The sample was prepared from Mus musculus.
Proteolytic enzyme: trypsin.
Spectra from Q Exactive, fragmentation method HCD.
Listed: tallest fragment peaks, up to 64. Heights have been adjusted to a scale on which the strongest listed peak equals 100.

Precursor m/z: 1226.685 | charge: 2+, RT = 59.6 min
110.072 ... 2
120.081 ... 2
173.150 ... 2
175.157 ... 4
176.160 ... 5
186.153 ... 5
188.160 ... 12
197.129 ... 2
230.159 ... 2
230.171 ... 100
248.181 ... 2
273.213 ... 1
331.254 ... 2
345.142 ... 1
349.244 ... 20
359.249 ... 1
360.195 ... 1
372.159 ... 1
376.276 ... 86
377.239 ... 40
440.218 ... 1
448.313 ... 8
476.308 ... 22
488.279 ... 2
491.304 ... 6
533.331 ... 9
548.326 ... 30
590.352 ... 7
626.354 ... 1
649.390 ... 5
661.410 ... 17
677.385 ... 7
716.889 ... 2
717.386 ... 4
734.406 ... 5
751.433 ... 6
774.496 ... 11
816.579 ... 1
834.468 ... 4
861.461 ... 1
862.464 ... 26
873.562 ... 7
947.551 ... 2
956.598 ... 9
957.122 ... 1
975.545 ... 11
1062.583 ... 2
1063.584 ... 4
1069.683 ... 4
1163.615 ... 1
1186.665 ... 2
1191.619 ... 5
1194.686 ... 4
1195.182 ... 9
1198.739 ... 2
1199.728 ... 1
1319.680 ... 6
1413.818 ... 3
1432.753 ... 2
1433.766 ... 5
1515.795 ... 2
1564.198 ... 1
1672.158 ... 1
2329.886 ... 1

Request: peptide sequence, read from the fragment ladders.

The precursor ion at m/z 1226.685 carries charge 2+, so its neutral mass is 2451.355 Da.

Series: y; read from: C-terminus; start: water plus a proton (19.018):
y1 376.276: +357.258 = K(+229.16)
y2 491.304: +115.028 = D
y3 548.326: +57.022 = G
y4 661.410: +113.084 = L/I
y5 774.496: +113.086 = L/I
y6 873.562: +99.066 = V
Interval from the last y ion to the full peptide (MH+): 1578.80 = a gap (residues unknown)

b-ion ladder, read starting at the N-terminus, from a single proton (1.007):
b1 377.239: +376.232 = F with the terminal +229.16
b2 476.308: +99.069 = V
b3 533.331: +57.023 = G
b4 590.352: +57.021 = G
b5 677.385: +87.033 = S
b6 734.406: +57.021 = G
b7 862.464: +128.058 = Q
b8 975.545: +113.081 = L/I
b9 1062.583: +87.038 = S
b10 1191.619: +129.036 = E
b11 1319.680: +128.061 = Q

b 1319.680 plus y 873.562 differs from the neutral mass plus two protons by 260.13 = possibly L/I + M(+15.99), or P + Y

Sequence with mass gaps: (tmt)-FVGGSGQLSEQ<gap 260.13>VLLGDK(tmt). Mass does not tell L from I, so L stands for either.

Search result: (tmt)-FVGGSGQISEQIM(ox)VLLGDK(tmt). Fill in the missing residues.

- IM(ox): calculated 260.119, observed 260.13
Its calculated mass is 2451.345 Da, and the precursor gives 2451.355.

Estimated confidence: almost certain, 99%
Peaks accounted for: 120.081 (F immonium); 230.171 (tag ion); 345.142 (int(SEQ)); 349.244 (a1); 359.249 (y1-NH3); 360.195 (int(IM(ox)V)); 376.276 (y1); 377.239 (b1); 448.313 (a2); 476.308 (b2); 491.304 (y2); 533.331 (b3); 548.326 (y3); 590.352 (b4); 649.390 (a5); 661.410 (y4); 677.385 (b5); 734.406 (b6); 774.496 (y5); 834.468 (a7); 862.464 (b7); 873.562 (y6); 947.551 (a8); 956.598 (y7-CH4SO); 975.545 (b8); 1062.583 (b9); 1069.683 (y8-CH4SO); 1191.619 (b10); 1194.686 (prec-CH4SO²⁺); 1195.182 (prec-CH4SO²⁺ M+1); 1319.680 (b11); 1413.818 (y11-CH4SO); 1515.795 (b13-CH4SO)